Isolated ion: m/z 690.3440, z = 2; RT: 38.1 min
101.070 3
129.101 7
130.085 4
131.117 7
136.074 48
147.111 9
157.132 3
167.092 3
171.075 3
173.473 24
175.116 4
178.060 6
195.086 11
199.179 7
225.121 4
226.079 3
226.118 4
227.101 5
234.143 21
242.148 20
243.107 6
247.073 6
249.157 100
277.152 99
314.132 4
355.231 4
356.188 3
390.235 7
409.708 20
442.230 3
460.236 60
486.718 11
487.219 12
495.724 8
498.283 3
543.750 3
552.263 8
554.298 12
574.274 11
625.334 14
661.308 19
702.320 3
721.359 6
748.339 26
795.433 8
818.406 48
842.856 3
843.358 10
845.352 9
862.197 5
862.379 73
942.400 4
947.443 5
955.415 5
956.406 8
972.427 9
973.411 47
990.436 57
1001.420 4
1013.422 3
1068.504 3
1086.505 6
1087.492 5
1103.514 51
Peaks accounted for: imm(Q) (101.07), y1-H2O (129.10), y1-NH3 (130.09), imm(Y) (136.07), y1 (147.11), int. PE (227.10), y2 (234.14), int. IQ (242.15), int. QN (243.11), a2 (249.16), b2 (277.15), int. PES (314.13), int. LIQ (355.23), int. IQN (356.19), b3 (390.24), y4-H2O (442.23), y4 (460.24), y9-H2O++ (486.72), y9-H2O++ iso1 (487.22), y9++ (495.72), y10-NH3++ (543.75), y10++ (552.26), y5 (574.27), y6 (661.31), y7 (748.34), y8-NH3 (845.35), y8 (862.38), y9-H2O (972.43), y9-NH3 (973.41), y9 (990.44), y10 (1103.51)
Possible identities:
#1 YLIQNSSNPESK (very high)
Modifications: none; Theoretical neutral mass: 1378.6729 Da; Precursor neutral mass: 1378.673 Da; Residues whose order the peaks leave open: Y1-L2, P9-E10

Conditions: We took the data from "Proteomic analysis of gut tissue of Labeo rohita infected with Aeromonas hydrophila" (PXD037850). The sample derives from Labeo rohita. Conditions of this sample: material: intestine tissue; treatment: vehicle (PBS injection); time: 48 hours post infection. Protein digestion was performed with trypsin. Acquired on Orbitrap Fusion with HCD.